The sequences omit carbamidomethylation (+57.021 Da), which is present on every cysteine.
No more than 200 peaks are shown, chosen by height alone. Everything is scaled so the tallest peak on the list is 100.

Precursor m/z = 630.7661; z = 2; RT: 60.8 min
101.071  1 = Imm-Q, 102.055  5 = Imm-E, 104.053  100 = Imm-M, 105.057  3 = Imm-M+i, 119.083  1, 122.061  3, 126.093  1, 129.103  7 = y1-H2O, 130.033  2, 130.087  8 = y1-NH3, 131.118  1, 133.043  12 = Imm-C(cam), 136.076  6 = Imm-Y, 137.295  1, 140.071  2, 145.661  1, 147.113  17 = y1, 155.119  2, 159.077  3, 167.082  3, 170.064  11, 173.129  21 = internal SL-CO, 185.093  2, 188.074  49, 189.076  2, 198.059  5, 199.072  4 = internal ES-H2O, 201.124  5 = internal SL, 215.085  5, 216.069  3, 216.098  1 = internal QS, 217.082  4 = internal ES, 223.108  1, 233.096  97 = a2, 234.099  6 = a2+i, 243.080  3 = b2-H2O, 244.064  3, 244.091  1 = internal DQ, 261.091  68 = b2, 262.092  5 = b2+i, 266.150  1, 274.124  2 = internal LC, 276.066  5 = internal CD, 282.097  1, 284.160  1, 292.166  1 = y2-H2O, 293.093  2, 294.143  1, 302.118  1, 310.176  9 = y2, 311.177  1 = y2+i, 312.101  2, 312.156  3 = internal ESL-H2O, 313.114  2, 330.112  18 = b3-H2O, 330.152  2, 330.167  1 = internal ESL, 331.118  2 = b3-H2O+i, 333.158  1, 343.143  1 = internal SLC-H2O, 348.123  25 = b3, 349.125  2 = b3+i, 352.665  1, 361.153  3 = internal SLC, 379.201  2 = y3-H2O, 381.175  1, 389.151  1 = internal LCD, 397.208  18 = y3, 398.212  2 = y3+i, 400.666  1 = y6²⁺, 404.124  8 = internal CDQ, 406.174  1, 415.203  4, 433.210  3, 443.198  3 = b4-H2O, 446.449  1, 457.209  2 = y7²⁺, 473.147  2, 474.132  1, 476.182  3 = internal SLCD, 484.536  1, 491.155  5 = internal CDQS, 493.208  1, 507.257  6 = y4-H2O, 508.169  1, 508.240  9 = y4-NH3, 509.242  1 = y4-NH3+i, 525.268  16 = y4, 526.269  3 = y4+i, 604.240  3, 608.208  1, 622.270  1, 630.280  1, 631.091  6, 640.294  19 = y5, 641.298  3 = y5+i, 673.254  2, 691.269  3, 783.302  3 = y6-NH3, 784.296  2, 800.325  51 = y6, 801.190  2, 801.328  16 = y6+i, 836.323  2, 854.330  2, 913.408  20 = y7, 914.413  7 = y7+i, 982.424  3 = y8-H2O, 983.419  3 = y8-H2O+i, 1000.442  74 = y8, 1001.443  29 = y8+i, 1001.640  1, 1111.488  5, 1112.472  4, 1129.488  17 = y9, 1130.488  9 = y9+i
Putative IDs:
1. MESLCDQSYK (99%)
Modified residues: only the fixed ones | Formula: C51H81N13O20S2 | Calculated monoisotopic mass: 1259.5162 Da | Precursor error: +1.1 ppm | Explained intensity: 82% | Precursor neutral mass: 1259.518 Da | Order not fixed by the main ion series: none

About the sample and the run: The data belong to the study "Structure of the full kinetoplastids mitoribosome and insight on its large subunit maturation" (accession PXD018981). The study covers Leishmania tarentolae and Trypanosoma cruzi cruzi. enzyme=trypsin. Data were collected on Q Exactive.